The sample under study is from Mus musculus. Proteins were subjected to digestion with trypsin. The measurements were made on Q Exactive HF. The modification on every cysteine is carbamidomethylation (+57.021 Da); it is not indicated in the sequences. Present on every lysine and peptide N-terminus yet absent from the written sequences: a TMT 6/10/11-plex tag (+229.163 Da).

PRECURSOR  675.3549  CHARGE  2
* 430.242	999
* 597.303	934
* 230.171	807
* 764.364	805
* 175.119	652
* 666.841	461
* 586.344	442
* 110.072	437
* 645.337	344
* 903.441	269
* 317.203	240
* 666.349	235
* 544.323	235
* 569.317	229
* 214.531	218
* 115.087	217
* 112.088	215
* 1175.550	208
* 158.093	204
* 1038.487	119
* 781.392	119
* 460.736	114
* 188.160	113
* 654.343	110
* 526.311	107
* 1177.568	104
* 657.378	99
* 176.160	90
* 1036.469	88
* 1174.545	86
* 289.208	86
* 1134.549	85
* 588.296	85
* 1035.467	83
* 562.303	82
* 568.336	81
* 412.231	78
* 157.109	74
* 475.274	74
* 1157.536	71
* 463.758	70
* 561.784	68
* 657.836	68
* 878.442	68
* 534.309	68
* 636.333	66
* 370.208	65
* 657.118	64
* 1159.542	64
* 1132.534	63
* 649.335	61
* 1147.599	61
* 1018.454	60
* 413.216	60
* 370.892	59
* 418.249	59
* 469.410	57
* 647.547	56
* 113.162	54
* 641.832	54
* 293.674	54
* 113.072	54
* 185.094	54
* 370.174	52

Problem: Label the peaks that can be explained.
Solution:
- y4, 430.242
- intact tag, 230.171
- b6, 764.364
- y1, 175.119
- parent-NH3++, 666.841
- y5, 586.344
- b7-NH3, 903.441
- b1, 317.203
- parent-H2O++, 666.349
- y5-NH3, 569.317
- immonium R-NH3, 112.088
- y1-NH3, 158.093
- b7++, 460.736
- a1, 289.208
- b10++, 588.296
- b4, 562.303
- y5-H2O, 568.336
- y4-H2O, 412.231
- y1-H2O, 157.109
- b3, 475.274
- a4, 534.309
- b5, 649.335
- y4-NH3, 413.216
- b2, 418.249
- y5++, 293.674
- int. PS, 185.094

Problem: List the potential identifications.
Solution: STGSSDRPSAR
Assignment confidence: 99%